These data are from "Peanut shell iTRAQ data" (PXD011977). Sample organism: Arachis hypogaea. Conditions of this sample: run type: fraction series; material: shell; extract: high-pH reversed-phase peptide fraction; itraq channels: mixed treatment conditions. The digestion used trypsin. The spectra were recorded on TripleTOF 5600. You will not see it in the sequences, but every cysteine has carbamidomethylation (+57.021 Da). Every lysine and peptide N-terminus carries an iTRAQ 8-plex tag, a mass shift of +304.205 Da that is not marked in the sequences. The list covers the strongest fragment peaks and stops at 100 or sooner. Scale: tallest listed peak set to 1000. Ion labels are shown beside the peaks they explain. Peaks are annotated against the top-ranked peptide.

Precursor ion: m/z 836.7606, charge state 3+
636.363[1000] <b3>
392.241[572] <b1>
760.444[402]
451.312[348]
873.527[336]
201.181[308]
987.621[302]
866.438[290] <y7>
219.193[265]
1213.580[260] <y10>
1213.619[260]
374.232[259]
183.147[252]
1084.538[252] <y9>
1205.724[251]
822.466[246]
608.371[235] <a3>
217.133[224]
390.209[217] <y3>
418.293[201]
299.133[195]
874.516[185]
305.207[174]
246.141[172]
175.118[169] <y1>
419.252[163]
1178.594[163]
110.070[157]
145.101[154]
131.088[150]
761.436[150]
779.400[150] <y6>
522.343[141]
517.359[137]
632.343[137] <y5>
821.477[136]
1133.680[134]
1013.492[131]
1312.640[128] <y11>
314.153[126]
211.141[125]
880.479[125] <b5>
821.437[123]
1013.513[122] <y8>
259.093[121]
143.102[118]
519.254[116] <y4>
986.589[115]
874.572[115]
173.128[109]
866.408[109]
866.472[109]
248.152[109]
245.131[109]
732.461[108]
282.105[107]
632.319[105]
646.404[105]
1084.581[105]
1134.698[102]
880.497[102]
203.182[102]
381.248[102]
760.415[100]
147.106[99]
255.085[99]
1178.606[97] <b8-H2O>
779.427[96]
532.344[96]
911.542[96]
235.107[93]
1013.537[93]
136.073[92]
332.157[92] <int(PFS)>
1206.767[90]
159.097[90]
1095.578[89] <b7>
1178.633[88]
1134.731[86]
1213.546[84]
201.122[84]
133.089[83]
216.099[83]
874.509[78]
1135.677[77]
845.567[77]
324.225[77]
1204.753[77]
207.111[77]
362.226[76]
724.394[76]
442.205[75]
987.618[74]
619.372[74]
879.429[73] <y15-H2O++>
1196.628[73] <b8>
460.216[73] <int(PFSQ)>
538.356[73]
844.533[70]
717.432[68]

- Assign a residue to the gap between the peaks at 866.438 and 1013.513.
  The gap equals 147.075 and corresponds to phenylalanine (F), which has a residue mass of 147.068.

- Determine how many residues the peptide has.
  Peptide length = 19 residues.

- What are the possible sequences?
  1. SPFPFSQTVEAFSFLETNR (prob. 0.99)
Further peaks fit a co-eluting peptide: LVENILFAPILGVPSDAK [z=3] - 646.404 -> b3; 760.444 -> b4; 873.527 -> b5; 1133.680 -> b7